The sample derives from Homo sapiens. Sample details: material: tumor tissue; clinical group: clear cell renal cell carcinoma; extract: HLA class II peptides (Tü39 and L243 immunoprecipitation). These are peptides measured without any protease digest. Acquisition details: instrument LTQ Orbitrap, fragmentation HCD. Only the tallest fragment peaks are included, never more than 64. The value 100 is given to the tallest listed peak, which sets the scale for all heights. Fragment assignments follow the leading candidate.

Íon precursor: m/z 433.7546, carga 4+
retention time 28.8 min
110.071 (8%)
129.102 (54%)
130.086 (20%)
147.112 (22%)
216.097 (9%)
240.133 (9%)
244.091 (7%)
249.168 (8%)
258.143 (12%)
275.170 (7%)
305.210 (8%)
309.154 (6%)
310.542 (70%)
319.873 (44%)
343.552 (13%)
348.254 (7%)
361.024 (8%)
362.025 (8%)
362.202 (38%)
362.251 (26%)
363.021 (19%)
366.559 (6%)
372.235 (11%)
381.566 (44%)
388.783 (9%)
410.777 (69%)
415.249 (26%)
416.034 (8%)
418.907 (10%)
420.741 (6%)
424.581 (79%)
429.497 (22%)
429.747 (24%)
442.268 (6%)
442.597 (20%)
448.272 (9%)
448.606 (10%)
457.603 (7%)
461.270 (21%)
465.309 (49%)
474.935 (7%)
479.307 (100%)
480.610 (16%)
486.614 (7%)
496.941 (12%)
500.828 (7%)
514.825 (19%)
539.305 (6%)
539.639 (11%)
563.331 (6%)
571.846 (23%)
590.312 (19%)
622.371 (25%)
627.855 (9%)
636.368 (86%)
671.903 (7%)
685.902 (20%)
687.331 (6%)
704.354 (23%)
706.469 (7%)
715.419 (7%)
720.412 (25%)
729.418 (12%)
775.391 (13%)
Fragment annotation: 147.112 = y1; 275.170 = y2; 362.202 = y3; 461.270 = y4; 590.312 = y5; 704.354 = y6; 775.391 = y7; 249.168 = b4(2+); 362.251 = b6(2+); 410.777 = b7(2+); 479.307 = b8(2+); 319.873 = b8(3+); 514.825 = b9(2+); 343.552 = b9(3+); 571.846 = b10(2+); 381.566 = b10(3+); 636.368 = b11(2+); 424.581 = b11(3+); 685.902 = b12(2+); 457.603 = b12(3+); 729.418 = b13(2+); 486.614 = b13(3+); 129.102 = y1-18; 130.086 = y1-17; 258.143 = y2-17; 687.331 = y6-17; 706.469 = b6-17; 563.331 = b10-17(2+); 627.855 = b11-17(2+); 720.412 = b13-18(2+); 429.497 = precursor-17(4+); 216.097 = SQ internal; 244.091 = NE internal; 110.071 = H immonium; 429.747 = precursor-17(4+) isotope
Possible identities:
1. LRARLLPHANEVSQK: very strong, 99%
Chemical formula: C75H130N26O21
Intensity explained: 69%
Backbone bonds with an ion: 10 of 14
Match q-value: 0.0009
Protein match: Apolipoprotein A-IV (APOA4, P06727)
Protein positions: 109-123
Observed mass: 1730.989 Da
Stretches of unproven order: L1-R4